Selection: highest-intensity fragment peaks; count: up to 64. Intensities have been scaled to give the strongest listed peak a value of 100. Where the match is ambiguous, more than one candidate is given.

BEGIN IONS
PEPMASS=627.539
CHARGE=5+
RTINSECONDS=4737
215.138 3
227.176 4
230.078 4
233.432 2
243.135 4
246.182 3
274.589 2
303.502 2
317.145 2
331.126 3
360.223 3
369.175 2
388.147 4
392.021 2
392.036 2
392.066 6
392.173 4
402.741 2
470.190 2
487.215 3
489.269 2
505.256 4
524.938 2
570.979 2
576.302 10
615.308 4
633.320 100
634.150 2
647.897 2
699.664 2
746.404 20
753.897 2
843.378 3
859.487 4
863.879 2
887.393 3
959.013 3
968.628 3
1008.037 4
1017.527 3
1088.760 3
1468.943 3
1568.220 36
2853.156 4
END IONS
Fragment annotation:
- 246.182: y2
- 360.223: y3
- 489.269: y4
- 576.302: y5
- 633.320: y6
- 746.404: y7
- 859.487: y8
- 843.378: b7
- 615.308: y6-H2O
- 1008.037: b18-H2O^2
- 215.138: internal IE-CO
- 227.176: internal LL
- 243.135: internal IE
- 331.126: internal SEN
- 388.147: internal GSEN
ID: VLDEDRDGKIELNHVLSVIELLGSENVK
Reliability: 90%
Mods: none; Matched intensity: 61%; Cleavages seen: 8 of 27

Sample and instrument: The analysed material came from Schistosoma mansoni. The sample: material: esophageal fragment; time: adult, 45 days after mouse infection. Proteins were digested with trypsin.